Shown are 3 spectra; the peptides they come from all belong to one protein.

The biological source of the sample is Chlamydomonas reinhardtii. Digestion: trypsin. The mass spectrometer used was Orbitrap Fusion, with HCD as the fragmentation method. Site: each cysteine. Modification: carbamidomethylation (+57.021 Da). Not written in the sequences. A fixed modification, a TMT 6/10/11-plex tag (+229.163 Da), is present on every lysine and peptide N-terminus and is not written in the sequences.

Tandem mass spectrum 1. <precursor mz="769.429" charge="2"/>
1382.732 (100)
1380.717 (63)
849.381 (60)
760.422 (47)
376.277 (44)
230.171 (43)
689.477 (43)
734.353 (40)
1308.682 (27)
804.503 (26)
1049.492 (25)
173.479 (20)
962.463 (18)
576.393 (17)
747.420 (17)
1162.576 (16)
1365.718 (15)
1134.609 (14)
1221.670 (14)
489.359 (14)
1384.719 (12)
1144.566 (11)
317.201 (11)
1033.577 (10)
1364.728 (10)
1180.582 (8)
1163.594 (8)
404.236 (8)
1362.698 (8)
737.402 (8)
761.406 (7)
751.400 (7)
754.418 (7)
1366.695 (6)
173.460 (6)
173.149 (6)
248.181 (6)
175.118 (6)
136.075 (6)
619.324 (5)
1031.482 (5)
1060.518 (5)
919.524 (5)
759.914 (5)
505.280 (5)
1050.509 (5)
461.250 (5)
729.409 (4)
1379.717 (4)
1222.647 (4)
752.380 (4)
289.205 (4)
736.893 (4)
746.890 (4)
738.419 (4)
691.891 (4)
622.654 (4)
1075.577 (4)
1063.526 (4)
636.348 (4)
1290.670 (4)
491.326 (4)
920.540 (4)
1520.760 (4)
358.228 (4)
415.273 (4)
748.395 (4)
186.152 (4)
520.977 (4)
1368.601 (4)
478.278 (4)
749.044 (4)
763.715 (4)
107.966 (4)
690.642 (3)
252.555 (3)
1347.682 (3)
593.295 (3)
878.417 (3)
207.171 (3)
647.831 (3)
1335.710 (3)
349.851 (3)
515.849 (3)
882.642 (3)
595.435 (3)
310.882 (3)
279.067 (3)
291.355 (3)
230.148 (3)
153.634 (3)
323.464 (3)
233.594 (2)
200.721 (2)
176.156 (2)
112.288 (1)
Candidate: SSTNDN[+0.9840]LSIK
Conf.: 99%
Competing matches: nothing close
Identified fragments:
230.171	tag ion
289.205	a1
317.201	b1
376.277	y1
404.236	b2
489.359	y2
505.280	b3
576.393	y3
619.324	b4
689.477	y4
734.353	b5
760.422	p-H2O++
804.503	y5
849.381	b6
919.524	y6
962.463	b7
1031.482	b8-H2O
1033.577	y7
1049.492	b8
1134.609	y8
1144.566	b9-H2O
1162.576	b9
1221.670	y9

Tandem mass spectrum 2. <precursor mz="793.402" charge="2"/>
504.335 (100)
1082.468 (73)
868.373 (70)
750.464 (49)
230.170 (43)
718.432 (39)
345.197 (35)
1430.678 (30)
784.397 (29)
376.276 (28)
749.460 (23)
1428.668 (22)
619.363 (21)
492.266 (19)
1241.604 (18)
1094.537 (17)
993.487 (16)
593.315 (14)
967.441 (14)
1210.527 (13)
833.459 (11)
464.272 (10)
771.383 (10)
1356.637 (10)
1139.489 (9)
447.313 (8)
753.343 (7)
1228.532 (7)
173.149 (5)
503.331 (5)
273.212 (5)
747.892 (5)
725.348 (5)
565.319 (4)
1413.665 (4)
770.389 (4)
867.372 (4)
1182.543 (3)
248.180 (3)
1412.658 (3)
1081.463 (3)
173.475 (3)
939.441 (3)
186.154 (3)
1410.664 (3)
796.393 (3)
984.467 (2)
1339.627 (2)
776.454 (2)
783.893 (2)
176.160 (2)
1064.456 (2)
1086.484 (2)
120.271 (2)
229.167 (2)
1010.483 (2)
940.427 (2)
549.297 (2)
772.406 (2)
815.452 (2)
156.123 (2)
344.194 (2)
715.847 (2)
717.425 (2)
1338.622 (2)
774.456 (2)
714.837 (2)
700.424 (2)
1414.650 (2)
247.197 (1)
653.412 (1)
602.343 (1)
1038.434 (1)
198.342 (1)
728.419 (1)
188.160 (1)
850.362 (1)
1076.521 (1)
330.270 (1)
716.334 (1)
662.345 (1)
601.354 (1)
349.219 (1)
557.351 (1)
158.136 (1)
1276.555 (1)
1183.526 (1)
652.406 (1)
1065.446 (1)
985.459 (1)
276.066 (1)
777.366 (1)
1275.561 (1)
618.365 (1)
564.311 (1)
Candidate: DFTCDVN[+0.9840]GAK
Conf.: 99%
Competing matches: nothing close
Identified fragments:
230.170	tag ion
276.066	CD internal
345.197	b1
376.276	y1
447.313	y2
464.272	a2
492.266	b2
504.335	y3
565.319	a3
593.315	b3
601.354	y4-H2O
619.363	y4
718.432	y5
725.348	a4
753.343	b4
784.397	p-H2O++
815.452	y6-H2O
833.459	y6
850.362	b5-H2O
868.373	b5
939.441	a6
967.441	b6
993.487	y7
1064.456	b7-H2O
1065.446	b7-NH3
1076.521	y8-H2O
1082.468	b7
1094.537	y8
1139.489	b8
1210.527	b9
1241.604	y9

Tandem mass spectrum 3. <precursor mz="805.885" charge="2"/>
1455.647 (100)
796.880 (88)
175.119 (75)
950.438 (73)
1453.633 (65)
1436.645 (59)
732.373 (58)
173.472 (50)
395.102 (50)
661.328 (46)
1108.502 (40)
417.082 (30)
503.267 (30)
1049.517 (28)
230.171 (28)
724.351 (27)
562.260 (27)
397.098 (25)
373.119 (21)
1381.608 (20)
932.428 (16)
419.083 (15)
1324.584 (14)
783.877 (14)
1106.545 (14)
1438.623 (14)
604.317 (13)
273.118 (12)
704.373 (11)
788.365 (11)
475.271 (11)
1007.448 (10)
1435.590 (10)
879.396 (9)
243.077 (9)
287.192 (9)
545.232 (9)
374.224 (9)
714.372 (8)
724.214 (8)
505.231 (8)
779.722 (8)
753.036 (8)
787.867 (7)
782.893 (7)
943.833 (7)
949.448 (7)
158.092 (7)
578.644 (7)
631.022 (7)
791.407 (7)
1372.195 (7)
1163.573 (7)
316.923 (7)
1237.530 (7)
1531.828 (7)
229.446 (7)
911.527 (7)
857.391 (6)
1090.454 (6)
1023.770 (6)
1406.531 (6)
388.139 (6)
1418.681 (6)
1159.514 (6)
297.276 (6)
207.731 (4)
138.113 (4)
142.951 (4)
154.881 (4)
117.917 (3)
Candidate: GSETQW[+31.9898]VGGSADR
Conf.: 90%
Competing matches: nothing close
Identified fragments:
158.092	y1-NH3
175.119	y1
230.171	tag ion
273.118	y2-NH3
287.192	b1
374.224	b2
475.271	a3
503.267	b3
505.231	y5
545.232	y6-NH3
562.260	y6
604.317	b4
661.328	y7
704.373	a5
714.372	b5-H2O
732.373	b5
796.880	p-H2O++
879.396	y8
932.428	b6-H2O
950.438	b6
1007.448	y9
1049.517	b7
1106.545	b8
1108.502	y10
1163.573	b9
1237.530	y11
1324.584	y12
1436.645	b12

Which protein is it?
Fungal lipase-type domain-containing protein (CHLRE_09g399400v5, A0A2K3DCY5).

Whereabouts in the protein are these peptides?
DFTCDVNGAK (327-336), SSTNDNLSIK (344-353), GSETQWVGGSADR (742-754).

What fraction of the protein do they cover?
Sequence coverage: 33/1195 residues, 3%.